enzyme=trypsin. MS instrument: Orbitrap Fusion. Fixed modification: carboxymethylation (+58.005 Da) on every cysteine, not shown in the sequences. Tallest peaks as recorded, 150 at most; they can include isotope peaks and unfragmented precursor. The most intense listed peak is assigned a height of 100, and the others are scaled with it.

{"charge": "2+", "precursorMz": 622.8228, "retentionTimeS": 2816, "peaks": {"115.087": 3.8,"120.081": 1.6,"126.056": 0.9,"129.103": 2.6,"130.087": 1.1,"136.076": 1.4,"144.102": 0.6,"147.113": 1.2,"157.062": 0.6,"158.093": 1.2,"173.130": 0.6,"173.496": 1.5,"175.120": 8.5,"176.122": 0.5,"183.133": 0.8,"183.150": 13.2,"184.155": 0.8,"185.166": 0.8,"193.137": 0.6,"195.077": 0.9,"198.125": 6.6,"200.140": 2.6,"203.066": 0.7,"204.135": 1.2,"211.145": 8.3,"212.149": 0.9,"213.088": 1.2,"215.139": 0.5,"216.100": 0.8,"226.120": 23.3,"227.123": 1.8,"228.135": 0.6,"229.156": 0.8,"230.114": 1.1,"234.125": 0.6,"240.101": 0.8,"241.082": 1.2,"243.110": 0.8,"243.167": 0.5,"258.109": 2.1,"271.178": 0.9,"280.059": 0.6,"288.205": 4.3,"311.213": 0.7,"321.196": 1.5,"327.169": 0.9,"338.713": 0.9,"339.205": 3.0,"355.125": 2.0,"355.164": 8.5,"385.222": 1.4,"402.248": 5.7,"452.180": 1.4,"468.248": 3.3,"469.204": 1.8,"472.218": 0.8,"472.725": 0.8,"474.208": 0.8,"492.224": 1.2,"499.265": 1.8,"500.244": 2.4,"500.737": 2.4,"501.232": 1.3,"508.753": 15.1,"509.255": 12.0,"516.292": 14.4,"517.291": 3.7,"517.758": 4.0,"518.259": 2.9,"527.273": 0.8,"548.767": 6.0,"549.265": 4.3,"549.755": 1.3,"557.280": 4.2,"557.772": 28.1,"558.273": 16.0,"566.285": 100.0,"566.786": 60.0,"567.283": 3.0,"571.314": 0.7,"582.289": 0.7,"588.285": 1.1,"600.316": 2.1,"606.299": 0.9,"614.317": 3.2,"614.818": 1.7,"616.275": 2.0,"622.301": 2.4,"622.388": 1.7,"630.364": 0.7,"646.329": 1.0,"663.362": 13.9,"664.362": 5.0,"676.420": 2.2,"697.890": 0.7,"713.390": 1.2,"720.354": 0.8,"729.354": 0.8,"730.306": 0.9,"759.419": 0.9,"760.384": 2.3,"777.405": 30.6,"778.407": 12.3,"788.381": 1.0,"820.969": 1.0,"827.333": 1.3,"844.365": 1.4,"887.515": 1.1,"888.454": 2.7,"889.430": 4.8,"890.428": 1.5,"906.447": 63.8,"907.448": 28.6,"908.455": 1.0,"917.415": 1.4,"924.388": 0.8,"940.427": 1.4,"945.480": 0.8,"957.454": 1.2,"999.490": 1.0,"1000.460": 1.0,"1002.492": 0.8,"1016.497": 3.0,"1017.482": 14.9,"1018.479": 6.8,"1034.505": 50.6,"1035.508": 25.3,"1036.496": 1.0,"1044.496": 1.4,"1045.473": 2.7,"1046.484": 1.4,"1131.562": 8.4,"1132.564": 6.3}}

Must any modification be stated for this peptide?
No, none to report.

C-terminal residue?
R (arginine).

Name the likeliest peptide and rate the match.
LPQENFNNLR (confidence 0.99)

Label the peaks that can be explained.
imm F 120.081 | y1-NH3 158.093 | y1 175.120 | y1 13C 176.122 | a2 183.150 | a2 13C 184.155 | b2-H2O 193.137 | internal-PQ-CO 198.125 | internal-NL-CO 200.140 | b2 211.145 | b2 13C 212.149 | internal-PQ 226.120 | internal-PQ 13C 227.123 | internal-NL 228.135 | internal-QE-CO 230.114 | internal-QE-H2O 240.101 | internal-QE 258.109 | y2-NH3 271.178 | y2 288.205 | a3 311.213 | b3-H2O 321.196 | b3 339.205 | internal-PQE 355.164 | y3-NH3 385.222 | y3 402.248 | b4 468.248 | internal-PQEN 469.204 | y4-NH3 499.265 | y8-H2O++ 508.753 | y8-H2O++ 13C 509.255 | y4 516.292 | y4 13C 517.291 | y8++ 517.758 | y8++ 13C 518.259 | y9-H2O++ 557.280 | y9-NH3++ 557.772 | y9-NH3++ 13C 558.273 | y9++ 566.285 | y9++ 13C 566.786 | y9++ 13C2 567.283 | b5 582.289 | parent-NH3++ 614.317 | parent-NH3++ 13C 614.818 | internal-PQENF 616.275 | y5-NH3 646.329 | y5 663.362 | y5 13C 664.362 | y6-NH3 760.384 | y6 777.405 | y6 13C 778.407 | y7-NH3 889.430 | y7-NH3 13C 890.428 | y7 906.447 | y7 13C 907.448 | y7 13C2 908.455 | b8-NH3 940.427 | b8 957.454 | y8-H2O 1016.497 | y8-NH3 1017.482 | y8-NH3 13C 1018.479 | y8 1034.505 | y8 13C 1035.508 | y9 1131.562 | y9 13C 1132.564